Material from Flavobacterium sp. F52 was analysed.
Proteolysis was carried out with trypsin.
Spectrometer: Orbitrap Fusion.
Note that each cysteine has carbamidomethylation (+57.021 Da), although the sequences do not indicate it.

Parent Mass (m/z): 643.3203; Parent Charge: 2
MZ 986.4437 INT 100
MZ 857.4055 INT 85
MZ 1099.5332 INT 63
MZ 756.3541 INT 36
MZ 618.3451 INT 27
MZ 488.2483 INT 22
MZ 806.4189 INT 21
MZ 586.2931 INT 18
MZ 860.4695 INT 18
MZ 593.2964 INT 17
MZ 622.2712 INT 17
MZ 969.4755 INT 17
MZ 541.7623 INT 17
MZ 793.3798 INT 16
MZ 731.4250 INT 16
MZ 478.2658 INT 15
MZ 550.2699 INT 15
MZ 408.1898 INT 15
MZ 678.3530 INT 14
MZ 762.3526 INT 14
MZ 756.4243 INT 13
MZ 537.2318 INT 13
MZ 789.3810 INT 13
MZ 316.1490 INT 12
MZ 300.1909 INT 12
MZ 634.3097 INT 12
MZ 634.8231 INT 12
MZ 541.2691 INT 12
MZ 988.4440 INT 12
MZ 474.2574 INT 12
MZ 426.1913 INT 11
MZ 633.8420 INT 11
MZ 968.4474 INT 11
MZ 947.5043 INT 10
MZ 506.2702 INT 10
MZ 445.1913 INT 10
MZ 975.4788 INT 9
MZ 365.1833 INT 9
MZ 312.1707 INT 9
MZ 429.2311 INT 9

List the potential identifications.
{"SVIETYDLMSK": "99%"}

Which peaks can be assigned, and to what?
986.44 y8
857.41 y7
1099.53 y9
756.35 y6
593.30 y5
541.76 y9-NH3²⁺
478.27 y4
550.27 y9²⁺
300.19 b3
634.31 prec-H2O²⁺
541.27 y9-H2O²⁺
968.45 y8-H2O
365.18 y3
429.23 b4